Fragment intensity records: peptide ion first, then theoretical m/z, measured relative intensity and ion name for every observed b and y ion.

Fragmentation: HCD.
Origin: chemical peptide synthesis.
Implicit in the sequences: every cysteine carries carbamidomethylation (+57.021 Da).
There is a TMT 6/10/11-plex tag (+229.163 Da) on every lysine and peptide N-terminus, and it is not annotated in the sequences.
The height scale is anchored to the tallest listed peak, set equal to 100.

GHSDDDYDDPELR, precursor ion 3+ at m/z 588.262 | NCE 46
175.1190 (41) [y1] 212.6289 (36) [b2++] 256.1450 (15) [b3++] 257.6528 (5) [y4++] 287.1917 (30) [b1]
288.2030 (63) [y2] 313.6584 (33) [b4++] 371.1719 (26) [b5++] 417.2456 (6) [y3] 424.2506 (46) [b2]
428.6854 (18) [b6++] 511.2826 (6) [b3] 514.2984 (100) [y4] 626.3096 (8) [b4] 629.3253 (4) [y5]
741.3365 (9) [b5] 744.3522 (3) [y6] 856.3635 (9) [b6] 907.4156 (1) [y7]

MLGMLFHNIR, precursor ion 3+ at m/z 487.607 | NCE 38
175.1190 (20) [y1] 270.1561 (50) [y4++] 288.2030 (10) [y2] 343.6903 (16) [y5++] 361.2107 (19) [b1]
400.2323 (3) [y6++] 402.2459 (45) [y3] 474.2948 (13) [b2] 494.2633 (1) [y8++] 531.3162 (100) [b3]
539.3049 (80) [y4] 550.8053 (1) [y9++] 587.3091 (1) [b8++] 662.3567 (89) [b4] 686.3733 (51) [y5]
775.4408 (32) [b5] 799.4573 (13) [y6] 922.5092 (7) [b6] 930.4978 (1) [y7] 987.5193 (2) [y8]

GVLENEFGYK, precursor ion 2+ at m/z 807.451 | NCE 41
287.1917 (92) [b1] 376.2757 (50) [y1] 386.2601 (100) [b2] 499.3441 (50) [b3] 539.3391 (21) [y2]
596.3605 (38) [y3] 628.3867 (48) [b4] 742.4297 (38) [b5] 743.4290 (37) [y4] 871.4723 (35) [b6]
872.4716 (17) [y5] 986.5145 (9) [y6] 1018.5406 (10) [b7] 1075.5621 (12) [b8] 1115.5570 (6) [y7]
1228.6411 (4) [y8] 1238.6255 (3) [b9]

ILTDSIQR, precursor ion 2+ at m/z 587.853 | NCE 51
175.1190 (100) [y1] 303.1775 (14) [y2] 343.2543 (83) [b1] 360.1878 (1) [y6++] 416.2616 (6) [y3]
456.3383 (40) [b2] 503.2936 (56) [y4] 557.3860 (15) [b3] 618.3206 (4) [y5] 672.4130 (93) [b4]
719.3682 (3) [y6] 759.4450 (13) [b5] 832.4523 (4) [y7]

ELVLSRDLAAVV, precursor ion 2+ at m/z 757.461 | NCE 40
118.0863 (4) [y1] 217.1547 (18) [y2] 359.2128 (92) [b1] 464.2949 (17) [b6++] 472.2969 (58) [b2]
521.8164 (98) [y10++] 571.3653 (85) [b3] 578.3504 (27) [b8++] 613.8690 (86) [b9++] 649.3875 (100) [b10++]
684.4493 (68) [b4] 698.9217 (39) [b11++] 743.4410 (5) [y7] 771.4814 (23) [b5] 830.4730 (12) [y8]
943.5571 (24) [y9] 1042.6255 (29) [y10] 1155.7096 (42) [y11] 1226.7306 (7) [b9] 1297.7677 (11) [b10]

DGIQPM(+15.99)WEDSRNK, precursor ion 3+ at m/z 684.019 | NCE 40
323.7135 (4) [y3++] 345.1971 (20) [b1] 367.2296 (100) [y4++] 376.2757 (16) [y1] 402.2186 (25) [b2]
424.7430 (9) [y5++] 489.2643 (3) [y6++] 490.3187 (17) [y2] 515.3027 (44) [b3] 582.3040 (6) [y7++]
643.3613 (68) [b4] 733.4518 (11) [y4] 740.4140 (4) [b5] 848.4788 (3) [y5] 887.4494 (2) [b6]
977.5214 (5) [y6] 1163.6007 (4) [y7]

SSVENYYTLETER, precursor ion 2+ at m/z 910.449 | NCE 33
175.1190 (8) [y1] 317.2022 (4) [b1] 404.2343 (4) [b2] 405.2092 (4) [y3] 503.3027 (3) [b3]
632.3453 (4) [b4] 647.3359 (1) [y5] 746.3882 (10) [b5] 748.3835 (2) [y6] 909.4515 (4) [b6]
911.4469 (100) [y7] 1072.5149 (2) [b7] 1173.5625 (1) [b8] 1188.5531 (2) [y9] 1317.5957 (1) [y10]